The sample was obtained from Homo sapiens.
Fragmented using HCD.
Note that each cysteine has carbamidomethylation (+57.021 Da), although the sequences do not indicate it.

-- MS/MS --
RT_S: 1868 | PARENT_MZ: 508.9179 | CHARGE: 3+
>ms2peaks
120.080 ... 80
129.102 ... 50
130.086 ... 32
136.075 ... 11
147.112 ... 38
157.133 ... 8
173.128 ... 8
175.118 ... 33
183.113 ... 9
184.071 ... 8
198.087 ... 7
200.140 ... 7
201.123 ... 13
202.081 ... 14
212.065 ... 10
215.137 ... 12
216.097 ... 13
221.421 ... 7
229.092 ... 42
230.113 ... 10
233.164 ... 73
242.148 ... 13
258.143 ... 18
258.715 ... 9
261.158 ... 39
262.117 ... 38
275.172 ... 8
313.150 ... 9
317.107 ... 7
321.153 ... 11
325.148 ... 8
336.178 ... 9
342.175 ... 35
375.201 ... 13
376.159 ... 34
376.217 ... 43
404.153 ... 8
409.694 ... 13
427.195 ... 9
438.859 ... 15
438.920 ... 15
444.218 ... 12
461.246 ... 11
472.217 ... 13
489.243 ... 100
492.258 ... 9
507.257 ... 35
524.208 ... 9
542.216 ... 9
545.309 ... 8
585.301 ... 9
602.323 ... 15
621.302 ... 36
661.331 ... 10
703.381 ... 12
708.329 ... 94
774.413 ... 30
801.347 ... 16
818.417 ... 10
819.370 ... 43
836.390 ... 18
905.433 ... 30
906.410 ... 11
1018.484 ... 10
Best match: IFNNLSQSNMTQK (99%)
Modified residues: none
Formula: C64H105N19O22S
Share of listed intensity explained: 74%
Precursor neutral mass: 1523.732 Da
Stretches of unproven order: I1-F2
Peaks accounted for: 120.08 [immonium F] | 129.10 [y1-H2O] | 130.09 [y1-NH3] | 147.11 [y1] | 173.13 [int. LS-CO] | 183.11 [int. LS-H2O] | 184.07 [int. SN-H2O] | 198.09 [int. SQ-H2O] | 201.12 [int. LS] | 202.08 [int. SN] | 216.10 [int. SQ] | 229.09 [int. NN] | 230.11 [int. TQ] | 233.16 [a2] | 258.14 [y2-NH3] | 261.16 [b2] | 262.12 [int. FN] | 275.17 [y2] | 342.18 [int. NNL] | 375.20 [b3] | 376.16 [int. FNN] | 376.22 [y3] | 409.69 [y7-H2O^2] | 461.25 [a4] | 472.22 [b4-NH3] | 489.24 [b4] | 507.26 [y4] | 585.30 [b5-NH3] | 602.32 [b5] | 621.30 [y5] | 708.33 [y6] | 819.37 [y7-NH3] | 836.39 [y7] | 1018.48 [b9]